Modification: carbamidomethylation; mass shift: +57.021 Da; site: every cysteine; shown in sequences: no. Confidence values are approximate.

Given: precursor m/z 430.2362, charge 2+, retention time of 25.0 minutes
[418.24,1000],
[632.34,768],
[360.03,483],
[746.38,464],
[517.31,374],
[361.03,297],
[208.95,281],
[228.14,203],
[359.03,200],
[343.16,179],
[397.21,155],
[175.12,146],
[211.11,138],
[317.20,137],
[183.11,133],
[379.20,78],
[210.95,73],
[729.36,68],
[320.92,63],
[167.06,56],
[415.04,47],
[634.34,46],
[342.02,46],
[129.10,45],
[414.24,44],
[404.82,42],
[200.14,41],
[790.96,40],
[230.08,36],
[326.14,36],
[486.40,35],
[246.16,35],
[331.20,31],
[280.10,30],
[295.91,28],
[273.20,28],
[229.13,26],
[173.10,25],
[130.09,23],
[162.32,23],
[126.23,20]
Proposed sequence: LNDVTAAR - firm
Elemental formula: C35H62N12O13; Calculated mass: 858.4559 Da; Precursor error: +2.2 ppm; Bond coverage: 7 of 7; From protein: Tetratricopeptide repeat protein 4 (TTC4, O95801); Species: Homo sapiens; Observed mass: 858.458 Da; Order not shown by the fragments: none
Peak labels:
m/z 175.12: y1
m/z 200.14: a2
m/z 211.11: b2-NH3
m/z 228.14: b2
m/z 229.13: y2-NH3
m/z 230.08: internal ND
m/z 246.16: y2
m/z 317.20: y3
m/z 326.14: b3-NH3
m/z 343.16: b3
m/z 418.24: y4
m/z 517.31: y5
m/z 632.34: y6
m/z 729.36: y7-NH3
m/z 746.38: y7

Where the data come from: The biological source of the sample is Homo sapiens. Fragmentation by HCD.